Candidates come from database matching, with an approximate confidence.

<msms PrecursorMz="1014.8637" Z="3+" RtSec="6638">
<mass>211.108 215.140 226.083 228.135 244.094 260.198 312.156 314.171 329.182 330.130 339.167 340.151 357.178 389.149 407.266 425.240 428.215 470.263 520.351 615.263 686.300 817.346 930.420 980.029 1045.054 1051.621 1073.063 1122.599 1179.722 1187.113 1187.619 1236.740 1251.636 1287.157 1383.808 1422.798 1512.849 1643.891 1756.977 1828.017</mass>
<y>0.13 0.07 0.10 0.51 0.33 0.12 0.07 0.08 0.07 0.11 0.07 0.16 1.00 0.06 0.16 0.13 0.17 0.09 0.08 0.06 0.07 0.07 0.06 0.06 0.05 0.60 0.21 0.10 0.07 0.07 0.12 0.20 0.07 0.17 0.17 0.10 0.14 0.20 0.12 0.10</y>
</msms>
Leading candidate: INEIAEEVGEMALMEFGKPYGTLLFLK (99%)
Modifications: none; Elemental formula: C140H220N30O41S2; Calculated monoisotopic mass: 3041.5494 Da; Precursor error: +6.5 ppm; Cleavages seen: 19 of 26; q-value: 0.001; Measured neutral mass: 3041.569 Da; Residues whose order the peaks leave open: I1-N2, G9-E10, P19-L23, L26-K27
Matched peaks:
260.198 → y2
407.266 → y3
520.351 → y4
1051.621 → y9
1179.722 → y10
1236.740 → y11
1383.808 → y12
1512.849 → y13
1643.891 → y14
1756.977 → y15
1828.017 → y16
980.029 → y17++
1073.063 → y19++
1122.599 → y20++
1187.113 → y21++
1251.636 → y22++
1287.157 → y23++
228.135 → b2
357.178 → b3
470.263 → b4
211.108 → b2-NH3
339.167 → b3-H2O
340.151 → b3-NH3
329.182 → a3
215.140 → int. TL
226.083 → int. NE-H2O
244.094 → int. NE
314.171 → int. EIA
330.130 → int. AEE
389.149 → int. GEMA
428.215 → int. NEIA
1187.619 → y21++ isotope

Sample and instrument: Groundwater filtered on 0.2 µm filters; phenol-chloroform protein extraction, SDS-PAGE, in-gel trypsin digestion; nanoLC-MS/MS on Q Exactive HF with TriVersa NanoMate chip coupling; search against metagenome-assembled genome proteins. Recorded for this sample: material: groundwater filter biomass (0.2 µm); setting: karstic carbonate rock aquifer groundwater; extract: phenol-chloroform protein extract, in-gel tryptic digest. The digestion used trypsin. The measurements used Q Exactive HF as the mass spectrometer and HCD for fragmentation.